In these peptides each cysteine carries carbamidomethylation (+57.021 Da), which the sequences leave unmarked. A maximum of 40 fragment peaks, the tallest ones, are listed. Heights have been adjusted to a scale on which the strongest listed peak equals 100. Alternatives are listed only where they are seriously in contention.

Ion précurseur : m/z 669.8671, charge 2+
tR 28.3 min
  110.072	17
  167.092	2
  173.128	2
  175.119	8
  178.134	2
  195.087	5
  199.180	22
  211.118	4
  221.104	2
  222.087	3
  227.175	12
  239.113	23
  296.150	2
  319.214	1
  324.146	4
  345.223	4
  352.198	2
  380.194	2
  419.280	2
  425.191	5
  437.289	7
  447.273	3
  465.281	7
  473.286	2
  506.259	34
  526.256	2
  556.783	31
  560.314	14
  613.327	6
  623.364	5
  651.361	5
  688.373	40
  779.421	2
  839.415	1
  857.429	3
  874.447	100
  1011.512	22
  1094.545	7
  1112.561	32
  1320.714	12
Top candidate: LITHWQSQGLR (99%)
Mods: none; Explained intensity: 92%; Bond coverage: 9 of 10; Observed mass: 1337.720 Da; Order taken from the database: G9-L10
Assigned peaks:
110.072 Imm-H
175.119 y1
199.180 a2
211.118 internal TH-CO
221.104 internal TH-H2O
227.175 b2
239.113 internal TH
296.150 internal HW-CO
324.146 internal HW
345.223 y3
352.198 internal ITH
425.191 internal THW
437.289 a4
447.273 b4-H2O
465.281 b4
473.286 y4
506.259 y8++
556.783 y9++
560.314 y5
613.327 y10++
623.364 a5
651.361 b5
688.373 y6
779.421 b6
857.429 y7-NH3
874.447 y7
1011.512 y8
1094.545 y9-H2O
1112.561 y9

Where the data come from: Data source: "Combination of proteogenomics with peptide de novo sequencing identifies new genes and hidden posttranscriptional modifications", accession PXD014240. The sample analysed here came from Sordaria macrospora. Experimental condition: strain: R19027 (wild type); genotype: wild type; genome: PRJNA391581; material: mycelium; time: 7 days; medium: BMM liquid medium; method: trypsin digestion, pH 8. Protein cleavage by trypsin.